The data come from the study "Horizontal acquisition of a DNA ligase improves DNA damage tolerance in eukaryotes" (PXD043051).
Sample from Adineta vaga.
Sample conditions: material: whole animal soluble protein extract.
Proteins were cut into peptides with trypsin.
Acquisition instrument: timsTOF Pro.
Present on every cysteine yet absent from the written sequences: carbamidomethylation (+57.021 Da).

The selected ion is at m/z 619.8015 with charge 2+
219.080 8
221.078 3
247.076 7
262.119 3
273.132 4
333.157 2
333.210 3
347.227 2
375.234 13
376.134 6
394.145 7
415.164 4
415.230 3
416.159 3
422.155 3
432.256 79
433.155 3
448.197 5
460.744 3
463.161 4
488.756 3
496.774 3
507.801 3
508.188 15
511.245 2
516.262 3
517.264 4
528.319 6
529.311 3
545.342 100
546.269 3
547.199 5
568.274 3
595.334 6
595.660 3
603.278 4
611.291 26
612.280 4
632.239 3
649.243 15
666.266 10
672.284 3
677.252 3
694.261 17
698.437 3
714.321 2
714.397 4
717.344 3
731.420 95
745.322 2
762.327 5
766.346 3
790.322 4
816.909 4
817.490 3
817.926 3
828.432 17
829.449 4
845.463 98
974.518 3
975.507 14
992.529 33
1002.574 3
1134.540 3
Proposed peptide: DMFNWIGSIR
Estimated probability: 0.99
Molecular formula: C56H83N15O15S
Mass error: -2.4 ppm
Explained intensity: 81%
Cleavages seen: 6 of 9
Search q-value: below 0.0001
Peak assignments: 375.234 (y3 +SIR) | 432.256 (y4 +G) | 545.342 (y5 +I) | 731.420 (y6 +W) | 845.463 (y7 +N) | 992.529 (y8 +F) | 496.774 (y8++) | 247.076 (b2 +DM) | 394.145 (b3 +F) | 508.188 (b4 +N) | 694.261 (b5 +W) | 415.230 (y4-NH3) | 528.319 (y5-NH3) | 714.397 (y6-NH3) | 828.432 (y7-NH3) | 974.518 (y8-H2O) | 975.507 (y8-NH3) | 376.134 (b3-H2O) | 677.252 (b5-NH3) | 790.322 (b6-NH3) | 219.080 (a2) | 666.266 (a5) | 611.291 (parent-NH3++) | 262.119 (internal FN) | 448.197 (internal FNW)